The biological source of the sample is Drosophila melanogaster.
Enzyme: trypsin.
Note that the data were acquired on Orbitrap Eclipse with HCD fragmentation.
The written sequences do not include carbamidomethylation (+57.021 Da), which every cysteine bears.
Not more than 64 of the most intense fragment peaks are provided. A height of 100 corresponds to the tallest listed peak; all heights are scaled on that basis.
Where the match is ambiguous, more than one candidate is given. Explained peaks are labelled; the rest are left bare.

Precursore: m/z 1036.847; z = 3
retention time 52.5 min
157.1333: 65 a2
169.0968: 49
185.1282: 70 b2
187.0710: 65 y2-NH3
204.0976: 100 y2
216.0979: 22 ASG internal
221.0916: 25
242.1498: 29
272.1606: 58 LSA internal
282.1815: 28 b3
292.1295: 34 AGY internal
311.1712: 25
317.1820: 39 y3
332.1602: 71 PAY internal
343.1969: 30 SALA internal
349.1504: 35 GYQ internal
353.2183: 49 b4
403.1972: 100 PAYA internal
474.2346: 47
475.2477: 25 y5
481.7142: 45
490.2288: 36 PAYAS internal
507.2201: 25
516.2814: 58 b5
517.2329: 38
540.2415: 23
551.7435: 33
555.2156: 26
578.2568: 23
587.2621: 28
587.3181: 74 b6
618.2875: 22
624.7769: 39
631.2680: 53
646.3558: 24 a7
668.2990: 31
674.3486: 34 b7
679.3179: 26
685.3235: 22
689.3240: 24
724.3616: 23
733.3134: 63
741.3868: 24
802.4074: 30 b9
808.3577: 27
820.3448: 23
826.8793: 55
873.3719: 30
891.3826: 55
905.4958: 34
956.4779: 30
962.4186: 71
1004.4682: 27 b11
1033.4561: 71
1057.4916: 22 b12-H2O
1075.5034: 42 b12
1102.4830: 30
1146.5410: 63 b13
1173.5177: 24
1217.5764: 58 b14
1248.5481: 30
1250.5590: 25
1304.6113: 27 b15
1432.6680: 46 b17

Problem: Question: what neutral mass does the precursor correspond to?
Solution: 3107.519 Da, calculated as (m/z − 1.00728) × 3.

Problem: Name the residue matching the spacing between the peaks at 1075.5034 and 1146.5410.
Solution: Gap 71.0376: alanine (A), residue mass 71.0371.

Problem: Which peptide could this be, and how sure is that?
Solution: ALPAYASGADSAAASAGYQLLQSGNQGLSALAN - 99%

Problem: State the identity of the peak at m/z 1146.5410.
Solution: For m/z 1146.5410, the assignment is b13: the first 13 residues (ALPAYASGADSAA), charge 1+.